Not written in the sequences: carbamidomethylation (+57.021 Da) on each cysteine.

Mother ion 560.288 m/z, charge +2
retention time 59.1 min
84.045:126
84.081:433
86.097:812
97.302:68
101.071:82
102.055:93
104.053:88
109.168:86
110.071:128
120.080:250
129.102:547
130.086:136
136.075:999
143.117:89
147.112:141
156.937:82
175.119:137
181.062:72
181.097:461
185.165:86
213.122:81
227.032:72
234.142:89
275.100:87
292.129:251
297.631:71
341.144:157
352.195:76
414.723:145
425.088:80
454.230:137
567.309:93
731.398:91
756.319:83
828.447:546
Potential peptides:
#1 YQPENLIDK (prob. 90%)
Mods: none
Calculated mass: 1118.5608 Da
Explained intensity: 70%
Cleavages seen: 3 of 8
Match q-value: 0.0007
Observed mass: 1118.561 Da
Order not shown by the fragments: Y1-Q2, E4-D8
Identified fragments:
- 84.045: immonium E-H2O
- 84.081: immonium K-NH3
- 86.097: immonium L/I
- 101.071: immonium Q
- 102.055: immonium E
- 129.102: y1-H2O
- 130.086: y1-NH3
- 136.075: immonium Y
- 147.112: y1
- 275.100: b2-NH3
- 292.129: b2
- 341.144: internal PEN
- 414.723: y7^2
- 454.230: internal PENL
- 567.309: internal PENLI
- 731.398: y6
- 828.447: y7

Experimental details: Organism: Bacillus atrophaeus ATCC 9372. Experimental condition: strain: ATCC 9372; material: spores; extract: SDS-PAGE single band, trypsin digest. The protein sample was treated with trypsin for digestion. Measured on Q Exactive HF.